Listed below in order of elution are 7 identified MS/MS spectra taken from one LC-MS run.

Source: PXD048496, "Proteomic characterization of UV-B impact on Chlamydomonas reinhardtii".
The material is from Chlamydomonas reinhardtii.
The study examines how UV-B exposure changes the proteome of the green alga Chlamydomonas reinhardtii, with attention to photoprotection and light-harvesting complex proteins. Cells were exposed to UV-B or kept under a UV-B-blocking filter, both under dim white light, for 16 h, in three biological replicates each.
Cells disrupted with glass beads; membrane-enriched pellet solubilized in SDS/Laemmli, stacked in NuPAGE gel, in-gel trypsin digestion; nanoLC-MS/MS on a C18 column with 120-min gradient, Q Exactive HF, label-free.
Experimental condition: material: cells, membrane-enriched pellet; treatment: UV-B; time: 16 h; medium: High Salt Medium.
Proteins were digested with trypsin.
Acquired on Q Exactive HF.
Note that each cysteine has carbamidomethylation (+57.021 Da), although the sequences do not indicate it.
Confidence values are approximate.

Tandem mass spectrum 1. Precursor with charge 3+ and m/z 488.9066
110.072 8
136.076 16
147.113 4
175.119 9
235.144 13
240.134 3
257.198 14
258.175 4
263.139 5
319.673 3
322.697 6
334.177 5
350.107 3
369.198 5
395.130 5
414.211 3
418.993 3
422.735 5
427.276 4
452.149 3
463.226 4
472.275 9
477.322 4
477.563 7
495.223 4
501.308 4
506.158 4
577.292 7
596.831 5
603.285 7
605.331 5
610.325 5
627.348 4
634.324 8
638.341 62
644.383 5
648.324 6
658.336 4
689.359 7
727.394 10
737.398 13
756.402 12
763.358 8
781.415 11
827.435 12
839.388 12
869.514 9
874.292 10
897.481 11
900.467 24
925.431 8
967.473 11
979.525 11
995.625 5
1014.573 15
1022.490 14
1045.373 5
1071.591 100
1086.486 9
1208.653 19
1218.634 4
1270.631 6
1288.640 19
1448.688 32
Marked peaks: {"y1": 147.113, "y6": 577.292, "y7": 634.324, "y8": 763.358, "b6": 603.285}
Sequence: M[+15.9949]AAEAIVEGSANGTK
How sure: fairly high
Close rivals: n/a

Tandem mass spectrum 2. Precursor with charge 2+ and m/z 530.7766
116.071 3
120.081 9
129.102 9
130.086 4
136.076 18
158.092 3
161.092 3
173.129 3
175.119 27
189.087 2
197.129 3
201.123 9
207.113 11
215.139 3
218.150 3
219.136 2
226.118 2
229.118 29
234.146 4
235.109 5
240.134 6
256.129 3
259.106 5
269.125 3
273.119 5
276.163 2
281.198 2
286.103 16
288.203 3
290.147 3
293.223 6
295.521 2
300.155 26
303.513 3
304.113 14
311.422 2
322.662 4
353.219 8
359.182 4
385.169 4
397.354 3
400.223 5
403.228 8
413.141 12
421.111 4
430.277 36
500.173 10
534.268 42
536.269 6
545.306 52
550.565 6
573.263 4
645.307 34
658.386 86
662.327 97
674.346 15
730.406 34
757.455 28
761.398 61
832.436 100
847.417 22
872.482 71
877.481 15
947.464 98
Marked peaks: {"y1": 175.119, "y2": 290.147, "y3": 403.228, "y4": 534.268, "y5": 662.327, "y6": 761.398, "y7": 832.436, "y8": 947.464, "b2": 229.118, "b3": 300.155, "y1-17": 158.092, "y2-17": 273.119, "y5-17": 645.307, "y5-18^2": 322.662, "a2": 201.123}
Sequence: LDAVQMIDR
How sure: high
Close rivals: n/a
Apparently also in the isolation window: STDVIDAIAR (2+), giving b2 189.087, b3 304.113, y4 430.277, y5 545.306, y6 658.386, y7 757.455, y8 872.482

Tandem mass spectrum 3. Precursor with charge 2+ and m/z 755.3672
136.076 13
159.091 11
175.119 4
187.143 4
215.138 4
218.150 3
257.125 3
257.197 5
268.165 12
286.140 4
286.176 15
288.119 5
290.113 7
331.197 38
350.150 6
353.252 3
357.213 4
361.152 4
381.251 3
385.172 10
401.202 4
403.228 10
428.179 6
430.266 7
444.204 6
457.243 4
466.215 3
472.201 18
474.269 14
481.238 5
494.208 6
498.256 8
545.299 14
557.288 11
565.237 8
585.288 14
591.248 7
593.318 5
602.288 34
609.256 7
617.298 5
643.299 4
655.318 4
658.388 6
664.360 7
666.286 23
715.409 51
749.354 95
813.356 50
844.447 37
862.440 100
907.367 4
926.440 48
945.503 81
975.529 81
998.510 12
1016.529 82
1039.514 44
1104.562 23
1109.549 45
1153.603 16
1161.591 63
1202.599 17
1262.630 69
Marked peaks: {"y2": 218.150, "y4": 403.228, "y5": 474.269, "y6": 545.299, "y7": 658.388, "y8": 715.409, "y9": 844.447, "y10": 945.503, "y11": 1016.529, "y12": 1202.599, "b4": 494.208, "b5": 565.237, "b6": 666.286, "y5-17": 457.243, "y11-18": 998.510, "b3-18": 290.113, "internal-AAN": 257.125, "internal-TEG": 288.119, "internal-TEGL": 401.202, "Y immonium": 136.076, "W immonium": 159.091}
Sequence: GSYWATEGLAANAAK
How sure: high
Close rivals: n/a
Apparently also in the isolation window: SPTGEIIFGGETM[+15.9949]R (2+), giving y1 175.119, b3 286.140, b5 472.201, b6 585.288, y7 813.356, y8 926.440, y9 1039.514

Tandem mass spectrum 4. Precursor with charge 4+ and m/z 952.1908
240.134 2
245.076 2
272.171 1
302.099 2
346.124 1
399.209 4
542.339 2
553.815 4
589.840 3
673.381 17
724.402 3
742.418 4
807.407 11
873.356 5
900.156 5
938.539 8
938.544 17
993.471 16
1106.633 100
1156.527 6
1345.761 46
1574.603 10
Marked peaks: {"y2": 272.171, "y5": 542.339, "y7": 742.418, "y9": 938.544, "y11": 1106.633, "y11^2": 553.815, "y14": 1345.761, "y14^2": 673.381, "b4": 399.209, "b8": 807.407, "b10": 993.471, "b11": 1156.527, "y7-18": 724.402, "internal-PAA": 240.134, "internal-DE": 245.076, "internal-DAD": 302.099, "internal-DET": 346.124}
Sequence: NAGRPPVDADYDEGDADDELDETPAAPAPVAEAAKPR
How sure: fairly high
Close rivals: n/a

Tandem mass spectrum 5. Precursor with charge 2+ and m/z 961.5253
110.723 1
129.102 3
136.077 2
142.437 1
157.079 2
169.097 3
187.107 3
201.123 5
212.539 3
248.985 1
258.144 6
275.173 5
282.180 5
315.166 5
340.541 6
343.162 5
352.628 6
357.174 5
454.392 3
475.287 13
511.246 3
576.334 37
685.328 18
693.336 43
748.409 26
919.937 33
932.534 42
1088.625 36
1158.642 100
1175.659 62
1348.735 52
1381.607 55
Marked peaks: {"y2": 275.173, "y4": 475.287, "y5": 576.334, "y7": 748.409, "y9": 932.534, "y11": 1088.625, "y12": 1175.659, "b2": 201.123, "y1-18": 129.102, "y2-17": 258.144, "y12-17": 1158.642, "b3-18": 282.180, "internal-SV-18": 169.097, "internal-SV": 187.107, "internal-ASGV": 315.166}
Sequence: LSVSSTTASGVALTATTVQK
How sure: fairly high
Close rivals: n/a

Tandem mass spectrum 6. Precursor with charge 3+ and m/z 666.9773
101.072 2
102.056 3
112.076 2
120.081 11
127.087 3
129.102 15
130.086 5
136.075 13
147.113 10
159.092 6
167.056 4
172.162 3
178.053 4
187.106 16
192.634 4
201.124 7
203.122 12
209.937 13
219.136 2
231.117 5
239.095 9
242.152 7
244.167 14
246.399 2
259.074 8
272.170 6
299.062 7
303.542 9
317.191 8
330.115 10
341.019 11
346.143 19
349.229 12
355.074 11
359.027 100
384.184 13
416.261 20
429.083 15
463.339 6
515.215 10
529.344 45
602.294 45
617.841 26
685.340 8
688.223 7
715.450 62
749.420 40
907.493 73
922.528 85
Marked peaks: {"y4": 416.261, "y5": 529.344, "y7": 715.450, "b2": 231.117, "b3": 346.143, "a2": 203.122, "E immonium": 102.056}
Sequence: VMDITDEDM[+15.9949]M[+15.9949]ASVIAGIR
How sure: fairly high
Close rivals: n/a

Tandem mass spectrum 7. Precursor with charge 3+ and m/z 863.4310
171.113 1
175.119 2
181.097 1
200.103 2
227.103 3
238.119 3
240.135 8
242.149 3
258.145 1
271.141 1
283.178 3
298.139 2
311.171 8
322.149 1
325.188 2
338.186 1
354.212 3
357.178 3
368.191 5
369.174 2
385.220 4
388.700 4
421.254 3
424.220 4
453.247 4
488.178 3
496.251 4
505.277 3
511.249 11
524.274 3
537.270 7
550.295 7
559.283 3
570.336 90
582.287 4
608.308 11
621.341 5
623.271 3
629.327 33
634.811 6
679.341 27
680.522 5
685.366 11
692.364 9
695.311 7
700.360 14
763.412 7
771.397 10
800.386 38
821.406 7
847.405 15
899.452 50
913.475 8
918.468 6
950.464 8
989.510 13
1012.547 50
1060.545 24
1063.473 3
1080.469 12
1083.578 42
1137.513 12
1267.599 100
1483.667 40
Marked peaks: {"y1": 175.119, "y6": 570.336, "y7": 685.366, "y8": 800.386, "y9": 899.452, "y10": 1012.547, "y11": 1083.578, "b3": 200.103, "b4": 271.141, "b12": 1080.469, "b13": 1137.513, "y4-17": 385.220, "internal-ISG-18": 240.135, "internal-ISG": 258.145, "internal-PAVG": 325.188}
Sequence: AAGAYGCTISGAGPTAVAIVDDPAVGAR
How sure: fairly high
Close rivals: n/a
Apparently also in the isolation window: IQDTPGYGDELDVFR (2+), giving b2 242.149, b3 357.178, y3 421.254, y8 950.464, y11 1267.599, y13 1483.667